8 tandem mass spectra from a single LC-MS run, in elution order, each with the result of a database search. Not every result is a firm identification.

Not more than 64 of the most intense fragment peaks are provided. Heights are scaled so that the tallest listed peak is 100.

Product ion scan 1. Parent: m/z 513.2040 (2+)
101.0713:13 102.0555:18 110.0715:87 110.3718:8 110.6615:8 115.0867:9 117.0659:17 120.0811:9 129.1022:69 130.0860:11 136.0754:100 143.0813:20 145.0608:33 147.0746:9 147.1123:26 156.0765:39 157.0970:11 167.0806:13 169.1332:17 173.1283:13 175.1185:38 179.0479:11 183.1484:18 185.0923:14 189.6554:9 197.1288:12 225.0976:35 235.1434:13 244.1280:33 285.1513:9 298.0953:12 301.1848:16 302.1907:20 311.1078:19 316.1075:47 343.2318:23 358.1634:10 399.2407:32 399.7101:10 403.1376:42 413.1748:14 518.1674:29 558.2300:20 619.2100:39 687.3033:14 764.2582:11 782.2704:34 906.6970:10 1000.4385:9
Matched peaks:
179.0479 y1
316.1075 y2
403.1376 y3
518.1674 y4
619.2100 y5
782.2704 y6
145.0608 b2
244.1280 b3
298.0953 y2-H2O
764.2582 y6-H2O
117.0659 a2
129.1022 internal-GV-CO
157.0970 internal-GV
225.0976 internal-SH
110.0715 imm. H
136.0754 imm. Y
Best hit: SGVYTDSHC(+57.02)
Confidence: 99%
Calculated monoisotopic mass: 1024.3920 Da | Intensity explained: 54% | Residues the ladder does not order: S1-G2

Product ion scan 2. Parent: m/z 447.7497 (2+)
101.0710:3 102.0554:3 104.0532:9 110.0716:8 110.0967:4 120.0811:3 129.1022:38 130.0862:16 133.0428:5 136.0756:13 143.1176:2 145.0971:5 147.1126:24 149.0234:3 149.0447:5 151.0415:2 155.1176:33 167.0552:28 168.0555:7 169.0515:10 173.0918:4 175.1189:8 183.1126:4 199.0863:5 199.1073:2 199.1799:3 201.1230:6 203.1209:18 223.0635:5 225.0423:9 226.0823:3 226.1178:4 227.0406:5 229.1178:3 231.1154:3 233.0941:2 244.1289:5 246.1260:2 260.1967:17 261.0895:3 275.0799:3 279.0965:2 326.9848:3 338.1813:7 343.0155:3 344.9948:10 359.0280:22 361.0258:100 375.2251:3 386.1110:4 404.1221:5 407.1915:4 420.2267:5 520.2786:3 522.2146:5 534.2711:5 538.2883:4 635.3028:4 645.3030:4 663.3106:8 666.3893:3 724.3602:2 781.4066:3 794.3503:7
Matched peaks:
147.1126 y1
260.1967 y2
375.2251 y3
538.2883 y4
666.3893 y5
781.4066 y6
229.1178 b2
520.2786 b4
635.3028 b5
129.1022 y1-H2O
130.0862 y1-NH3
201.1230 a2
136.0756 imm. Y
Best hit: LDKYDIK
Confidence: 99%
Calculated monoisotopic mass: 893.4858 Da | Intensity explained: 25% | Residues the ladder does not order: none

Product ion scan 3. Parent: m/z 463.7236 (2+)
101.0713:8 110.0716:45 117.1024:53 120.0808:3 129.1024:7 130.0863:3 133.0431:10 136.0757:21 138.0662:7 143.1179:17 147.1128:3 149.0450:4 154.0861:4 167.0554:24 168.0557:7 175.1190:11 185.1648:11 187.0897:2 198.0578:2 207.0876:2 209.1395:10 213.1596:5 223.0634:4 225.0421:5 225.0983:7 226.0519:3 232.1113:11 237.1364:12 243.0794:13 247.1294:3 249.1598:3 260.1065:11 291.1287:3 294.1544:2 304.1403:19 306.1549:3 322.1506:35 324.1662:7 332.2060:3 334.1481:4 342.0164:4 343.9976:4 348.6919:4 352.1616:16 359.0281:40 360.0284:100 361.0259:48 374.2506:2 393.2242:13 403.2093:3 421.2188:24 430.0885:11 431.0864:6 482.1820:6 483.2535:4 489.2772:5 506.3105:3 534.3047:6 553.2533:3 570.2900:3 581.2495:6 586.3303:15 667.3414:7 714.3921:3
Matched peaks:
247.1294 y2
483.2535 y4
570.2900 y5
667.3414 y6
260.1065 b2
581.2495 b5
291.1287 b5^2+
232.1113 a2
553.2533 a5
110.0716 imm. H
133.0431 imm. C(cam)
Best hit: VC(+57.02)PSHVLD
Confidence: 65%

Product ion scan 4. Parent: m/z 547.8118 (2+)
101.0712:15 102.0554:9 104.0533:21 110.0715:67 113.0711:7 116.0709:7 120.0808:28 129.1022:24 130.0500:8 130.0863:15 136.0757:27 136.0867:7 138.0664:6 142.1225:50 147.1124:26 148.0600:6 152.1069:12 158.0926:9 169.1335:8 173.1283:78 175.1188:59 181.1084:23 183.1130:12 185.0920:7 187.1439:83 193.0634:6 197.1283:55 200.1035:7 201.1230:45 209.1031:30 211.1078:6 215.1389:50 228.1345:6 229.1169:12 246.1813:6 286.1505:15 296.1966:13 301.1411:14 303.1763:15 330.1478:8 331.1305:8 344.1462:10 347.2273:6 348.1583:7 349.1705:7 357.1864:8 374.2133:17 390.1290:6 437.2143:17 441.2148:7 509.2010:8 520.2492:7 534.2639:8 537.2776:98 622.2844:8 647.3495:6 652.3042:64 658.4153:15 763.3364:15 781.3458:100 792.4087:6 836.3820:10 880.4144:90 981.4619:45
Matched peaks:
147.1124 y1
246.1813 y2
347.2273 y3
658.4153 y6
209.1031 b2
437.2143 b4
534.2639 b5
647.3495 b6
129.1022 y1-H2O
130.0863 y1-NH3
181.1084 a2
110.0715 imm. H
Best hit: HALDPLTTVK
Confidence: 90%
Calculated monoisotopic mass: 1093.6132 Da | Intensity explained: 16% | Residues the ladder does not order: H1-A2, L3-D4

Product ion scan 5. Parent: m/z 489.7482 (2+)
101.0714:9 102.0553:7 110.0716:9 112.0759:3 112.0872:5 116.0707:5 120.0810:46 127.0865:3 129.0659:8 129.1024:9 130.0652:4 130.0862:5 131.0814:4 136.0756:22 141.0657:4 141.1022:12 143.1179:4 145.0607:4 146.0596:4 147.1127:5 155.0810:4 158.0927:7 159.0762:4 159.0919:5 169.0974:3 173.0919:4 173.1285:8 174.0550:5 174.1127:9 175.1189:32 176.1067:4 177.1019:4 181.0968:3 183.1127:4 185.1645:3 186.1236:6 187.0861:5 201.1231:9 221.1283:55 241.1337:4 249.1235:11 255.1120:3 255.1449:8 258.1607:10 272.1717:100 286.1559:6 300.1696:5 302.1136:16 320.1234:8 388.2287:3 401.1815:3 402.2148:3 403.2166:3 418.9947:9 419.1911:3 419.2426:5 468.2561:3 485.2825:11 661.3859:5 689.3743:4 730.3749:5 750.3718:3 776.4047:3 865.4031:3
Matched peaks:
175.1189 y1
272.1717 y2
419.2426 y3
865.4031 y7
201.1231 b2
158.0927 y1-NH3
255.1449 y2-NH3
402.2148 y3-NH3
183.1127 b2-H2O
173.1285 a2
102.0553 imm. E
112.0872 imm. R-NH3
120.0810 imm. F
Best hit: LSETEFPR
Confidence: 80%

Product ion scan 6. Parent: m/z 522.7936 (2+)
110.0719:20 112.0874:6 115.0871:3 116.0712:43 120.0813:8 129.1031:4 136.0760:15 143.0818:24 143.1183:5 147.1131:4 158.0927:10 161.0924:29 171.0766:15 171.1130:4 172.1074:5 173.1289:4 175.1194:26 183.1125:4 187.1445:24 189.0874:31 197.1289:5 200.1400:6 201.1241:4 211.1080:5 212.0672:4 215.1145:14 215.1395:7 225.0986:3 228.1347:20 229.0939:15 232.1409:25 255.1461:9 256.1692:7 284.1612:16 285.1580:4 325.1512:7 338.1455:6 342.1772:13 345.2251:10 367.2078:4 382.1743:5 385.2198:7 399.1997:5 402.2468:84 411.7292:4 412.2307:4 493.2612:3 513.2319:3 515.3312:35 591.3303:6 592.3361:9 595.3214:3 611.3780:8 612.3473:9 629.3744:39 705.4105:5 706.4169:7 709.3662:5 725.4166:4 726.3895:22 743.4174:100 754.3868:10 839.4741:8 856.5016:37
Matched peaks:
175.1194 y1
232.1409 y2
345.2251 y3
402.2468 y4
515.3312 y5
629.3744 y6
743.4174 y7
856.5016 y8
189.0874 b2
158.0927 y1-NH3
215.1145 y2-NH3
385.2198 y4-NH3
612.3473 y6-NH3
726.3895 y7-NH3
839.4741 y8-NH3
171.0766 b2-H2O
284.1612 b3-H2O
513.2319 b5-NH3
161.0924 a2
143.1183 internal-LG-CO
171.1130 internal-LG
187.1445 internal-TI-CO
197.1289 internal-TI-H2O
200.1400 internal-IN-CO
215.1395 internal-TI
228.1347 internal-IN
229.0939 internal-NN
285.1580 internal-NLG
342.1772 internal-INN
399.1997 internal-NNLG
112.0874 imm. R-NH3
Best hit: STINNLGIGR
Confidence: 99%
Calculated monoisotopic mass: 1043.5724 Da | Intensity explained: 71% | Residues the ladder does not order: S1-T2

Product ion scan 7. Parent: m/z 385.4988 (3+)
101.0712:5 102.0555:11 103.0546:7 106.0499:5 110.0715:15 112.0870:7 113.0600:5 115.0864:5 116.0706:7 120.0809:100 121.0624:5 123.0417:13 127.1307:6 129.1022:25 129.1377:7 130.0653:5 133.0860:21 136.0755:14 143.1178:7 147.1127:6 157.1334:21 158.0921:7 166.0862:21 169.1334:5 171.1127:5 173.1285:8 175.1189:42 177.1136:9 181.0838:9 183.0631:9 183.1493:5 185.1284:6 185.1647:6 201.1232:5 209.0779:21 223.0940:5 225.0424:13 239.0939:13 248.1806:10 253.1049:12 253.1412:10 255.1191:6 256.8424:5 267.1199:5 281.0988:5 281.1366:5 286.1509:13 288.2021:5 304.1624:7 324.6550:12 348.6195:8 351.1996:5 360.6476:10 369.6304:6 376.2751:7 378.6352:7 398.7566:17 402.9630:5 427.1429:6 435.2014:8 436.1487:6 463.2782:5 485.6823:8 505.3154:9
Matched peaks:
175.1189 y1
304.1624 y2
435.2014 y3
378.6352 y6^2+
436.1487 y7^2+
485.6823 y8^2+
185.1284 b2
158.0921 y1-NH3
286.1509 y2-H2O
369.6304 y6-H2O^2+
427.1429 y7-H2O^2+
157.1334 a2
102.0555 imm. E
112.0870 imm. R-NH3
Best hit: ALVDAPDMER and a calcium ion in place of two protons (+37.947 Da), position not fixed by the fragments
Confidence: 90%

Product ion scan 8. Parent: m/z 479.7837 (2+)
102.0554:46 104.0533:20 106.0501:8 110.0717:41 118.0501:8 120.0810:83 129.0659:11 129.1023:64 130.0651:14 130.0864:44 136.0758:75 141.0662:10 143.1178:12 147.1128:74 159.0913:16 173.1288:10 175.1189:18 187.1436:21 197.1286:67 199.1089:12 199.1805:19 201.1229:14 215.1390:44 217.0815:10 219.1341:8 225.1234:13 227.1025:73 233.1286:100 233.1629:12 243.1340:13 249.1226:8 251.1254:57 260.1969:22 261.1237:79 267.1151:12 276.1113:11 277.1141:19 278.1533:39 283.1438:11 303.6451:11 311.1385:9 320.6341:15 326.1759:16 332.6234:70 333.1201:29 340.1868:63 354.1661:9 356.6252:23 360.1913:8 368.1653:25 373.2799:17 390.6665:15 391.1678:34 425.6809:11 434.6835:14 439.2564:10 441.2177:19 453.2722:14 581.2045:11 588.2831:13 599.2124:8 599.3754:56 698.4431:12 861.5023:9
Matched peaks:
147.1128 y1
260.1969 y2
373.2799 y3
599.3754 y5
698.4431 y6
861.5023 y7
261.1237 b2
360.1913 b3
129.1023 y1-H2O
130.0864 y1-NH3
233.1286 a2
340.1868 internal-PEI
439.2564 internal-VPEI
453.2722 internal-PEIL
102.0554 imm. E
136.0758 imm. Y
Best hit: PYVPEILK
Confidence: 95%
Calculated monoisotopic mass: 957.5535 Da | Intensity explained: 40% | Residues the ladder does not order: P4-E5

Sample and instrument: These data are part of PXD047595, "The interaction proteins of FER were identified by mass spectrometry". Sample source (organism): Arabidopsis thaliana. Bead-bound IP proteins denatured in GdmCl, filter-aided (10 kDa) trypsin digestion, C18 StageTip desalting; nano-LC C18 90 min gradient on Q Exactive Plus, top-20 DDA HCD. The protease used was trypsin. Measured on Q Exactive Plus (HCD).